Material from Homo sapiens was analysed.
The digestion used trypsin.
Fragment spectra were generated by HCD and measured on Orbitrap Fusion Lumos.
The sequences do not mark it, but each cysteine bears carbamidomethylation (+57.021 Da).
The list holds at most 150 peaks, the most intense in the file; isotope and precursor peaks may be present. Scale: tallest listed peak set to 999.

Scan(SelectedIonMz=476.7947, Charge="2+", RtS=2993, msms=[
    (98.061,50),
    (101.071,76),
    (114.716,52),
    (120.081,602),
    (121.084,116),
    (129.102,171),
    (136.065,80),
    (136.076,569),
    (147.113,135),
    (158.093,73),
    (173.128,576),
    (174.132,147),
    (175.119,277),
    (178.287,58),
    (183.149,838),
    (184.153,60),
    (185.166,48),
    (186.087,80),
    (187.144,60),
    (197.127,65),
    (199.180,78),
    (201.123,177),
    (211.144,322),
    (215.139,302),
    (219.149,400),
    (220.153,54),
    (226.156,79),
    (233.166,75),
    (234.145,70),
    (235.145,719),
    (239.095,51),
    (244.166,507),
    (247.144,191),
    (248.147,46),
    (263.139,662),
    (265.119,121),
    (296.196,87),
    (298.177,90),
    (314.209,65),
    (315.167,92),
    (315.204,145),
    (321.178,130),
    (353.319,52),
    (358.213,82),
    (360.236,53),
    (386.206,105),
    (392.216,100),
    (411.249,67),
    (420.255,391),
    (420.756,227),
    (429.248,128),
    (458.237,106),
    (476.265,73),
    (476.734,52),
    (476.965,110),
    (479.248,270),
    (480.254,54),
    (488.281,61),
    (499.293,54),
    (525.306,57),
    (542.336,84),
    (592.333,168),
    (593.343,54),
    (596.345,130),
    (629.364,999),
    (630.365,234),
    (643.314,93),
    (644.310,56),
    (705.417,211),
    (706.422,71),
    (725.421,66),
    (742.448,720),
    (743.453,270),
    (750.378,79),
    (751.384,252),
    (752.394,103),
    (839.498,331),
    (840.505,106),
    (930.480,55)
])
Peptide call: IPLSLNAPK
Probability: 99%
Formula: C44H77N11O12 | Calculated monoisotopic mass: 951.5753 Da | Error: -0.5 ppm | Explained intensity: 44% | Measured neutral mass: 951.575 Da | Residues the ladder does not order: none
Annotated peaks: {"147.113": "y(1)", "244.166": "y(2)", "315.204": "y(3)", "429.248": "y(4)", "542.336": "y(5)", "629.364": "y(6)", "742.448": "y(7)", "839.498": "y(8)", "420.255": "y(8)^2", "211.144": "b(2)", "129.102": "y(1)-H2O", "226.156": "y(2)-H2O", "298.177": "y(3)-NH3", "525.306": "y(5)-NH3", "725.421": "y(7)-NH3", "411.249": "y(8)-H2O^2", "183.149": "a(2)", "296.196": "int LSL-H2O", "314.209": "int LSL", "315.167": "int SLN", "386.206": "int SLNA", "596.345": "int PLSLNA", "184.153": "a(2) 13C", "420.756": "y(8)^2 13C", "630.365": "y(6) 13C", "743.453": "y(7) 13C", "840.505": "y(8) 13C"}